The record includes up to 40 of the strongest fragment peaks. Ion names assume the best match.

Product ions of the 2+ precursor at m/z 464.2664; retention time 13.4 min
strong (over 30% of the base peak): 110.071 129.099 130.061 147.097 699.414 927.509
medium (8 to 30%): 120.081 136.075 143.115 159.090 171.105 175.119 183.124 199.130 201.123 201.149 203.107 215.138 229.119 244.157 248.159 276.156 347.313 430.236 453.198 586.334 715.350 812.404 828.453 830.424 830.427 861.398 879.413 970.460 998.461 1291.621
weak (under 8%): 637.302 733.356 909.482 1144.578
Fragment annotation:
y1 +R: 175.119
y4 +GTP: 430.236
y6 +GV: 586.334
y7 +L: 699.414
y8 +E: 828.453
b2 +VE: 229.119
a2: 201.123
Proposed sequence: VELGVGTPR
P(correct): 99%
Mods: none; Molecular formula: C40H70N12O13; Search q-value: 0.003; Observed mass: 926.518 Da; Peptide ends: one end was not made by the enzyme

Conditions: The digestion used trypsin.